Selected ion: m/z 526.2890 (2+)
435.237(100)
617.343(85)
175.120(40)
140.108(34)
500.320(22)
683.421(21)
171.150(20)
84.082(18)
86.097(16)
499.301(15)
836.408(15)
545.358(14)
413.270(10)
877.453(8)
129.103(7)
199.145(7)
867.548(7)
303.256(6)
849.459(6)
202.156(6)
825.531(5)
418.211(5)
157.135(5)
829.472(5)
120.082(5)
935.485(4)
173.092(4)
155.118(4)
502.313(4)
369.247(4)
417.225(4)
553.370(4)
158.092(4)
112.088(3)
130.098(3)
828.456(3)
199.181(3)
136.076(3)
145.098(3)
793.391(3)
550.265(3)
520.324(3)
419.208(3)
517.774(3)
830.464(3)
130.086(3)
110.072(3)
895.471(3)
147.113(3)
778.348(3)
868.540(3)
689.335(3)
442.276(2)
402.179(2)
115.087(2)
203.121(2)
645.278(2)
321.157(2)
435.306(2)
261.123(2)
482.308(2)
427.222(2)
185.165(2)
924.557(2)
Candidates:
- RK[Propionyl]EFPYR | 45%
- VVFRDPYR | 20%
- something else | 35%
Annotation (first sequence): R-NH3 immonium (112.088); F immonium (120.082); Y immonium (136.076); y1-NH3 (158.092); y1 (175.120); internal PY (261.123); y2-NH3 (321.157); y3-H2O (417.225); y3-NH3 (418.211); y3 (435.237); a3 (442.276); precursor-NH3++ (517.774); b4 (617.343); a6 (849.459); b6 (877.453); y6 (895.471)

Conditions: The sample was prepared from Homo sapiens. Conditions of this sample: strain: U2OS; material: cells (histone gel bands from total extract). Proteolysis was carried out with trypsin. The mass spectrometer used was Q Exactive HF, with HCD as the fragmentation method.